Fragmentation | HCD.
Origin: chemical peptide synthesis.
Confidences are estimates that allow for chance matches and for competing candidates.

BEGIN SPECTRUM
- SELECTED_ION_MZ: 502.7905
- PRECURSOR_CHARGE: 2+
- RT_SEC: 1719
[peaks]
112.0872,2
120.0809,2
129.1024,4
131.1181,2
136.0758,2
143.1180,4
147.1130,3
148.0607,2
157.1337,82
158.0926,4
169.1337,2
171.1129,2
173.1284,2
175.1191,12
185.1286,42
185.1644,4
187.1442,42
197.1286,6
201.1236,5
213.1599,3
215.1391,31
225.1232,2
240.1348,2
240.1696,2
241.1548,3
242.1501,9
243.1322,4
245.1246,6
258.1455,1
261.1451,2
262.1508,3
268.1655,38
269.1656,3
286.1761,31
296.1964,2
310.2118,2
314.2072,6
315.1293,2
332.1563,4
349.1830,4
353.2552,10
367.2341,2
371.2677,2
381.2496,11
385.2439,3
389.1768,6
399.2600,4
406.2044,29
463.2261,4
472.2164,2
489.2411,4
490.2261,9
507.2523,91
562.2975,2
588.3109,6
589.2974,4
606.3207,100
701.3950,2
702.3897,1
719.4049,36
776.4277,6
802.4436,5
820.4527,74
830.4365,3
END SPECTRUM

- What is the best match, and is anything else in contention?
  AITLVTGSSR
Estimated probability: 99%
Lower-ranked matches: none close

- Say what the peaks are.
  175.1191: y(1)
262.1508: y(2)
349.1830: y(3)
406.2044: y(4)
507.2523: y(5)
606.3207: y(6)
719.4049: y(7)
820.4527: y(8)
185.1286: b(2)
286.1761: b(3)
399.2600: b(4)
158.0926: y(1)-NH3
245.1246: y(2)-NH3
332.1563: y(3)-NH3
389.1768: y(4)-NH3
489.2411: y(5)-H2O
490.2261: y(5)-NH3
588.3109: y(6)-H2O
589.2974: y(6)-NH3
701.3950: y(7)-H2O
802.4436: y(8)-H2O
268.1655: b(3)-H2O
381.2496: b(4)-H2O
157.1337: a(2)
371.2677: a(4)
173.1284: int(VT-CO)
185.1644: int(LV-CO)
187.1442: int(IT-CO)
197.1286: int(IT-H2O)
201.1236: int(VT)
213.1599: int(LV)
215.1391: int(IT)
240.1348: int(VTG-H2O)
258.1455: int(VTG)
296.1964: int(TLV-H2O)
314.2072: int(TLV)
112.0872: imm. R-NH3

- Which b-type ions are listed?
  b2, b3 and b4.

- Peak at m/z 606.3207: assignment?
  Assignment for m/z 606.3207: y(6), i.e. the last 6 residues (VTGSSR), charge 1+.